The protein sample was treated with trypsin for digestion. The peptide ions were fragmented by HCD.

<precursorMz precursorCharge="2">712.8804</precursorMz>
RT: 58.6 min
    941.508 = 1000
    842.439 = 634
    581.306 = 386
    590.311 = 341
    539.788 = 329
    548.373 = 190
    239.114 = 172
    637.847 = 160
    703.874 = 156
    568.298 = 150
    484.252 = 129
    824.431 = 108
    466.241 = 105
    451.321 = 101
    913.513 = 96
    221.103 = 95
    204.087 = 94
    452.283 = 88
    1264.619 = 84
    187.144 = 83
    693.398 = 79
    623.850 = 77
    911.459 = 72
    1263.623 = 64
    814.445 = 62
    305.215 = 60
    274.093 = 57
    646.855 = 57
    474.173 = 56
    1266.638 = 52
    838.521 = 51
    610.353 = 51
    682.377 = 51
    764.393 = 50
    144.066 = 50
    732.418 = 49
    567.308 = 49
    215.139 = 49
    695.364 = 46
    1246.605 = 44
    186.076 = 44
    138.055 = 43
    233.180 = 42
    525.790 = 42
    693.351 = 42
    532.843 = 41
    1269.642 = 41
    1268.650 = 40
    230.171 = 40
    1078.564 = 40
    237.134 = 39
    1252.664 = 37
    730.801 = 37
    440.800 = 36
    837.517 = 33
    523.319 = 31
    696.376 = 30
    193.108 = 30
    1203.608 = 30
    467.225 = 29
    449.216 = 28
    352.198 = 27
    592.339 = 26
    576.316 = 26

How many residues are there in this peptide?
The peptide is 10 residues long.

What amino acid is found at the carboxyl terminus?
Asparagine, i.e. N.

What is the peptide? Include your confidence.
{"[+304.2071]-FASTMVHTLN": 0.99}

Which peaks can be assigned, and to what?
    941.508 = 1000 b6
    842.439 = 634 b5
    581.306 = 386 b8-H2O²⁺
    590.311 = 341 b8²⁺
    539.788 = 329 b7²⁺
    548.373 = 190 ?
    239.114 = 172 int. HT
    637.847 = 160 b9-H2O²⁺
    703.874 = 156 prec-H2O²⁺
    568.298 = 150 ?
    484.252 = 129 y4
    824.431 = 108 b5-H2O
    466.241 = 105 y4-H2O
    451.321 = 101 ?
    913.513 = 96 a6
    221.103 = 95 int. HT-H2O
    204.087 = 94 ?
    452.283 = 88 b1
    1264.619 = 84 ?
    187.144 = 83 int. TL-CO
    693.398 = 79 ?
    623.850 = 77 ?
    911.459 = 72 ?
    1263.623 = 64 ?
    814.445 = 62 a5
    305.215 = 60 tag ion
    274.093 = 57 ?
    646.855 = 57 b9²⁺
    474.173 = 56 ?
    1266.638 = 52 ?
    838.521 = 51 ?
    610.353 = 51 b3
    682.377 = 51 ?
    764.393 = 50 ?
    144.066 = 50 ?
    732.418 = 49 ?
    567.308 = 49 ?
    215.139 = 49 int. TL
    695.364 = 46 ?
    1246.605 = 44 ?
    186.076 = 44 ?
    138.055 = 43 ?
    233.180 = 42 ?
    525.790 = 42 ?
    693.351 = 42 ?
    532.843 = 41 ?
    1269.642 = 41 ?
    1268.650 = 40 ?
    230.171 = 40 ?
    1078.564 = 40 b7
    237.134 = 39 int. VH
    1252.664 = 37 ?
    730.801 = 37 ?
    440.800 = 36 ?
    837.517 = 33 ?
    523.319 = 31 b2
    696.376 = 30 ?
    193.108 = 30 ?
    1203.608 = 30 ?
    467.225 = 29 y4-NH3
    449.216 = 28 ?
    352.198 = 27 int. HTL
    592.339 = 26 b3-H2O
    576.316 = 26 ?

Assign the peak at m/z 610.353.
m/z 610.353 is assigned as b3, that is, the first 3 residues (FAS), charge 1+.

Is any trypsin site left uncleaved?
No missed sites.

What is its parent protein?
Protein VAC14 homolog (Vac14, Q80WQ2), residues 581 to 590.

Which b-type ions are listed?
b1, b2, b3, b5, b6, b7, b8 and b9.